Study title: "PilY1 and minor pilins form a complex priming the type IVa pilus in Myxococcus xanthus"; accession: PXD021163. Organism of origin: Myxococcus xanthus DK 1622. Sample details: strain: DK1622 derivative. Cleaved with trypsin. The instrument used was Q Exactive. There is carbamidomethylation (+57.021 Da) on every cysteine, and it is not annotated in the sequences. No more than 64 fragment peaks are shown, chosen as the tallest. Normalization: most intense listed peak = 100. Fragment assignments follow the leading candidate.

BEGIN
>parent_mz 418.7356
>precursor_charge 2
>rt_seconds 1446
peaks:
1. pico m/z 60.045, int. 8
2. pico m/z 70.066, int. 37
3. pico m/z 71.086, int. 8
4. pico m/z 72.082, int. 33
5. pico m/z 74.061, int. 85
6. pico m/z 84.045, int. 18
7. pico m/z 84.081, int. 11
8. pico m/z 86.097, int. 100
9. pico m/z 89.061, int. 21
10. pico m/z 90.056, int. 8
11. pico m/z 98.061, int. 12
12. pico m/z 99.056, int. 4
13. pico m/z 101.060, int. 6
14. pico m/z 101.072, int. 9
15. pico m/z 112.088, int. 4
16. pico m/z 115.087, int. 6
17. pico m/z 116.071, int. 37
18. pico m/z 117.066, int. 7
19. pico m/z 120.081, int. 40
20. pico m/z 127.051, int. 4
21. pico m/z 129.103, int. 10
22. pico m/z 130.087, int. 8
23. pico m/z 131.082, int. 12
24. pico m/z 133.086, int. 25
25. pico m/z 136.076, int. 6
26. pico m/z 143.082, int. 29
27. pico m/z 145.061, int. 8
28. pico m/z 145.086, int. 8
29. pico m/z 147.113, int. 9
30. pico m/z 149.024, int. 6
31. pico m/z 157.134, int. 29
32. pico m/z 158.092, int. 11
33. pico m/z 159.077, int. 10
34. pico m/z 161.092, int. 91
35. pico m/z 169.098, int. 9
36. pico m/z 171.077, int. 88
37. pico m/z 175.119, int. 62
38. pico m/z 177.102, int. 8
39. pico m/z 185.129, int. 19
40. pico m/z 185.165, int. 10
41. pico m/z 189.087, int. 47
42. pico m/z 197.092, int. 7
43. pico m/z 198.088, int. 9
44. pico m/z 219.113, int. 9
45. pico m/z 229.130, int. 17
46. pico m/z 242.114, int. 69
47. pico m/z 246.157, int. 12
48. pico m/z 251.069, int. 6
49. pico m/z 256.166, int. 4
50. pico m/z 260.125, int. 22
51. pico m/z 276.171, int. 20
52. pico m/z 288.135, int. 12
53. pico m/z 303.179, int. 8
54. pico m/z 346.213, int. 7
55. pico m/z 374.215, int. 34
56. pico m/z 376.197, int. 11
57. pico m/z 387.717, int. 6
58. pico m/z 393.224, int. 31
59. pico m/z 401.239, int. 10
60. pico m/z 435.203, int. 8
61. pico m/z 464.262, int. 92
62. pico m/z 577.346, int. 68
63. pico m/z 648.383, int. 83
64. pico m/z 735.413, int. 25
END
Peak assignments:
| m/z | ion |
|---|---|
| 175.119 | y1 |
| 246.157 | y2 |
| 393.224 | y3 |
| 464.262 | y4 |
| 577.346 | y5 |
| 648.383 | y6 |
| 735.413 | y7 |
| 189.087 | b2 |
| 260.125 | b3 |
| 158.092 | y1-NH3 |
| 229.130 | y2-NH3 |
| 376.197 | y3-NH3 |
| 171.077 | b2-H2O |
| 242.114 | b3-H2O |
| 74.061 | a1 |
| 161.092 | a2 |
| 131.082 | SA-CO internal |
| 157.134 | AL-CO internal |
| 159.077 | SA internal |
| 185.129 | AL internal |
| 219.113 | AF internal |
| 256.166 | ALA internal |
| 60.045 | imm. S |
| 86.097 | imm. L/I |
| 112.088 | imm. R-NH3 |
| 120.081 | imm. F |
Candidates, best first:
#1 TSALAFAR [near certain, 99%]
Molecular formula: C37H61N11O11 | Theoretical neutral mass: 835.4552 Da | Bonds covered: 7 of 7 | Protein's organism: Myxococcus xanthus | Measured neutral mass: 835.457 Da | Order not fixed by the main ion series: none